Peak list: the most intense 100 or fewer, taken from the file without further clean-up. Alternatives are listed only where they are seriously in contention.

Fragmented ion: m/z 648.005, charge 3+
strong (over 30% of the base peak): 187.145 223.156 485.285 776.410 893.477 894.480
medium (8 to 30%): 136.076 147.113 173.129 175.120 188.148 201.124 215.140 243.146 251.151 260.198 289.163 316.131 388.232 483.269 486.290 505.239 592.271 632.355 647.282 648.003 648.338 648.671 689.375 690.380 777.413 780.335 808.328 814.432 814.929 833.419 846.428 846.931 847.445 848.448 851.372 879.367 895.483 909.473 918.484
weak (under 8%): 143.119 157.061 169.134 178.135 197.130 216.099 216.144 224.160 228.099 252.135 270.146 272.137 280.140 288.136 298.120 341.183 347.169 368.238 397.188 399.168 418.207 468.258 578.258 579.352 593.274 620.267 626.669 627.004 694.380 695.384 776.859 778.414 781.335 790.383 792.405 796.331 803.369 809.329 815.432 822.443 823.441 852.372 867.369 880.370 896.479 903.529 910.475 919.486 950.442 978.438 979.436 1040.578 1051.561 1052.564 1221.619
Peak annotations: 147.113 = y1 +K, 260.198 = y2 +L, 187.145 = y3(2+) +L, 1040.578 = y9, 846.428 = y15(2+), 251.151 = b2 +HI, 814.432 = y15-64(2+), 223.156 = a2, 626.669 = parent-64(3+), 648.003 = parent(3+), 136.076 = Imm-Y, 224.160 = a2 isotope, 627.004 = parent-64(3+) isotope, 648.338 = parent(3+) isotope, 648.671 = parent(3+) 2nd isotope, 814.929 = y15-64(2+) isotope, 815.432 = y15-64(2+) 2nd isotope, 846.931 = y15(2+) isotope
First choice: HIGVGM(+15.99)YQHDVSQTLLK
Match confidence: high
Modified residues: oxidation on M6
Share of listed intensity explained: 22%
Cleavages seen: 5 of 16
Neutral mass: 1940.993 Da

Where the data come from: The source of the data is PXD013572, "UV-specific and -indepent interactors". The sample was taken from Homo sapiens. Experimental condition: strain: U2OS Flp-In/T-REx; material: cells, chromatin-enriched fraction; treatment: UV-C irradiation; dose: 20 J/m2; time: 1 h after UV; medium: DMEM with 10% fetal bovine serum. Protease used: trypsin. Acquisition details: instrument Q Exactive, fragmentation HCD.